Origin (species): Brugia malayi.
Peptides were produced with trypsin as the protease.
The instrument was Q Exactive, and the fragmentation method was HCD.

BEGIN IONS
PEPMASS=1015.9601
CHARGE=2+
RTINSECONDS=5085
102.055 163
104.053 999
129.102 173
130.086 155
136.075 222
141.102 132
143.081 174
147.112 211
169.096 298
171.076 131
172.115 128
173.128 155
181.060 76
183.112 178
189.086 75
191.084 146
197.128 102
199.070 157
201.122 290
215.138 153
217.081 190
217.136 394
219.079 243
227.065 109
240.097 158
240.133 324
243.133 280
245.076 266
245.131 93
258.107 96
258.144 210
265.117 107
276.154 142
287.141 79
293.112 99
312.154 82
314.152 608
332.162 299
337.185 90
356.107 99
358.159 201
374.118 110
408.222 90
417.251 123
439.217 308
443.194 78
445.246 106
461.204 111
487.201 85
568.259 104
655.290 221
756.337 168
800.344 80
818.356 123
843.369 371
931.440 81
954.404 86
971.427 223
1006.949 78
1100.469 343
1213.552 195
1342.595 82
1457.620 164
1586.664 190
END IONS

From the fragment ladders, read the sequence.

Taking the precursor at m/z 1015.9601 with its charge of 2+, we get a neutral mass of 2029.906 Da.

y ions, from the C-terminus, starting at water plus a proton (19.018):
y1 147.112: +128.094 = K
y2 276.154: +129.042 = E
y3 439.217: +163.063 = Y
y4 568.259: +129.042 = E
y5 655.290: +87.031 = S
y6 756.337: +101.047 = T
y7 843.369: +87.032 = S
y8 971.427: +128.058 = Q
y9 1100.469: +129.042 = E
y10 1213.552: +113.083 = L/I
y11 1342.595: +129.043 = E
y12 1457.620: +115.025 = D
y13 1586.664: +129.044 = E
MH+ - last y ion: 444.25 = a stretch of undetermined residues

b ions read from the N-terminal end; the starting point is a proton (1.007):
b2 201.122: +200.115 = possibly L/I + S, or T + V (order not shown)
b3 332.162: +131.040 = M
b4 445.246: +113.084 = L/I
b ion 818.356: +373.110 = a stretch of undetermined residues
b ion 931.440: +113.084 = L/I

What the steps support is <200.115>MLEDELEQSTSEYEK; they leave the rest open. L = Leu or Ile.

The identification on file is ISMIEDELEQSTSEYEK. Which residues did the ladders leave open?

IS accounts for the 200.115 gap (calc. 200.116).
Calculated mass 2029.904 Da; observed 2029.906 Da.

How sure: 0.99
Assigned peaks: 102.06 = immonium E | 104.05 = immonium M | 129.10 = y1-18 | 130.09 = y1-17 | 136.08 = immonium Y | 147.11 = y1 | 171.08 = int. ST-18 | 173.13 = a2 | 183.11 = b2-18 | 189.09 = int. ST | 191.08 = int. SM-28 | 199.07 = int. SE-18 | 201.12 = b2 | 215.14 = int. IE-28 | 217.08 = int. SE | 217.14 = int. MI-28 | 219.08 = int. SM | 227.07 = int. ED-18 | 240.10 = int. EQ-18 | 243.13 = int. IE | 245.08 = int. ED | 245.13 = int. MI | 258.11 = int. EQ | 258.14 = y2-18 | 265.12 = int. EY-28 | 276.15 = y2 | 293.11 = int. EY | 314.15 = b3-18 | 332.16 = b3 | 356.11 = int. EDE-18 | 358.16 = int. IED | 374.12 = int. EDE | 417.25 = a4 | 439.22 = y3 | 445.25 = b4 | 461.20 = int. SMIE | 487.20 = int. IEDE | 568.26 = y4 | 655.29 = y5 | 756.34 = y6 | 800.34 = b7-18 | 818.36 = b7 | 843.37 = y7 | 931.44 = b8 | 954.40 = y8-17 | 971.43 = y8 | 1006.95 = p-18(2+) | 1100.47 = y9 | 1213.55 = y10 | 1342.60 = y11 | 1457.62 = y12 | 1586.66 = y13